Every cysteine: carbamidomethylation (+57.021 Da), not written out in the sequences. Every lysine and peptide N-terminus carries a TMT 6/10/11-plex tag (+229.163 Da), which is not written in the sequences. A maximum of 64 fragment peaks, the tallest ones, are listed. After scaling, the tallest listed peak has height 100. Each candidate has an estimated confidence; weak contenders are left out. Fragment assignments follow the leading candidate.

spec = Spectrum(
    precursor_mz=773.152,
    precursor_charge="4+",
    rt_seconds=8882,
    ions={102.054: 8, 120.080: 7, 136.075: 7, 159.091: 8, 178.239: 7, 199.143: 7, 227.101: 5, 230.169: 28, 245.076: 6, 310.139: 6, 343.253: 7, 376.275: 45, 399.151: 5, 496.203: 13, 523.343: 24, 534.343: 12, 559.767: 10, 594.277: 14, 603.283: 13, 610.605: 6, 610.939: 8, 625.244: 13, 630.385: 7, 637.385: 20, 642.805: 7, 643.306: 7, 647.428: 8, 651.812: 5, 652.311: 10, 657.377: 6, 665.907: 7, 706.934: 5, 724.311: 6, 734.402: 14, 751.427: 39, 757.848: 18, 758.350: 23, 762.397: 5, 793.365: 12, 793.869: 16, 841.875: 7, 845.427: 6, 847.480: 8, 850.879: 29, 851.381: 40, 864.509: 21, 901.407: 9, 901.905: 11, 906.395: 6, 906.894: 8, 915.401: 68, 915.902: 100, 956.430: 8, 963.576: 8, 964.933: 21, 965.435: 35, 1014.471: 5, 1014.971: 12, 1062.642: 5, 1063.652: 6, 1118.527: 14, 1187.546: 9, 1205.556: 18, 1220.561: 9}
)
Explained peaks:
- b(15)^2+ M+1, 915.902
- b(15)^2+, 915.401
- y(1), 376.275
- b(14)^2+ M+1, 851.381
- y(4), 751.427
- b(16)^2+ M+1, 965.435
- b(14)^2+, 850.879
- tag ion, 230.169
- y(2), 523.343
- b(12)^2+ M+1, 758.350
- y(5), 864.509
- b(16)^2+, 964.933
- y(3), 637.385
- b(12)^2+, 757.848
- b(9), 1205.556
- b(13)^2+ M+1, 793.869
- b(9)-H2O^2+, 594.277
- y(4)-NH3, 734.402
- b(8), 1118.527
- internal-PPDAD, 496.203
- internal-PPDADE, 625.244
- b(9)^2+, 603.283
- b(13)^2+, 793.365
- b(8)^2+, 559.767
- b(9)-H2O, 1187.546
- y(6), 963.576
- imm. E, 102.054
- y(5)-NH3, 847.480
- b(15)-H2O^2+ M+1, 906.894
- internal-VV, 199.143
- b(14)-H2O^2+, 841.875
- b(1), 343.253
- b(10)-H2O^2+ M+1, 643.306
- b(10)-H2O^2+, 642.805
- imm. Y, 136.075
- imm. F, 120.080
- b(15)-H2O^2+, 906.395
- internal-DE, 245.076
- b(5), 845.427
- internal-PPD, 310.139
- y(7) M+1, 1063.652
- y(7), 1062.642
- internal-PDAD, 399.151
- b(10)^2+, 651.812
- b(17)^2+, 1014.471
Ranked matches:
1. IYSHDGTDSPPDADEVVVVLNNFK: 99%
Modified residues: only the fixed ones; Theoretical neutral mass: 3088.5759 Da; Explained intensity: 84%; Cleavages seen: 17 of 23; Species: Felis catus; Neutral mass: 3088.579 Da; Stretches of unproven order: Y2-D5, G6-D8, P11-D12

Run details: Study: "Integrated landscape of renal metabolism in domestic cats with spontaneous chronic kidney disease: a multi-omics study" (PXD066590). Taxon: Felis catus. The sample: material: kidney cortex. Proteolysis was carried out with trypsin. Acquired on Orbitrap Fusion Lumos.